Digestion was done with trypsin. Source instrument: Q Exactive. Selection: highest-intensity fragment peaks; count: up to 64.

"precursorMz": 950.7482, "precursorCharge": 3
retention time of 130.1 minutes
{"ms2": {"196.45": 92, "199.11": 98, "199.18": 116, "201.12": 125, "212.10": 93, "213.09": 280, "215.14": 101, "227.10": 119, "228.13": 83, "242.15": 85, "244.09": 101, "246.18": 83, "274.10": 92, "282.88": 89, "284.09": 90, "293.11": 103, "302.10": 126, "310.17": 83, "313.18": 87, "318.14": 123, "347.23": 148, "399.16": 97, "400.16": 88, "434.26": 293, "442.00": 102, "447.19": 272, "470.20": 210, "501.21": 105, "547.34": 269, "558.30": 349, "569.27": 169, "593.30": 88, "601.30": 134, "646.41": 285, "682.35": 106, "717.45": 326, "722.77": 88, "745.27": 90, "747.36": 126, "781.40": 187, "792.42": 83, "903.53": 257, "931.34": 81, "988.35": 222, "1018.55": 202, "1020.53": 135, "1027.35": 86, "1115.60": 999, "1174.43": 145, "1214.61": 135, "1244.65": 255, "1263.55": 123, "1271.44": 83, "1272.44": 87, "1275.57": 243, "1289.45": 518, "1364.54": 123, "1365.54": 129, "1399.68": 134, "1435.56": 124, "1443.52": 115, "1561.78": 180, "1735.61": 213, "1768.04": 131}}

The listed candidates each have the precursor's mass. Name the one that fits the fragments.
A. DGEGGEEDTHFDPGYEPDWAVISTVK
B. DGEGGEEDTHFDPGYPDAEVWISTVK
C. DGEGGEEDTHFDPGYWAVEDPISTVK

A fits best.

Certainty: almost certain
Assigned peaks:
int. EP-CO 199.11
int. IS 201.12
int. DP 213.09
int. EP 227.10
int. GEG 244.09
y(2) 246.18
a(3) 274.10
b(3)-H2O 284.09
int. YE 293.11
b(3) 302.10
int. PGY 318.14
y(3) 347.23
int. PDW 399.16
int. HFD 400.16
y(4) 434.26
int. PGYE 447.19
int. PDWA 470.20
int. DTHF 501.21
y(5) 547.34
y(10)^2 558.30
int. PDWAV 569.27
y(6) 646.41
int. PDWAVI 682.35
y(7) 717.45
y(14)^2 781.40
y(8) 903.53
y(9) 1018.55
b(10) 1027.35
y(10) 1115.60
b(11) 1174.43
y(11) 1244.65
b(12)-H2O 1271.44
b(12)-H2O M+1 1272.44
b(12) 1289.45
b(14) 1443.52
y(14) 1561.78
b(16) 1735.61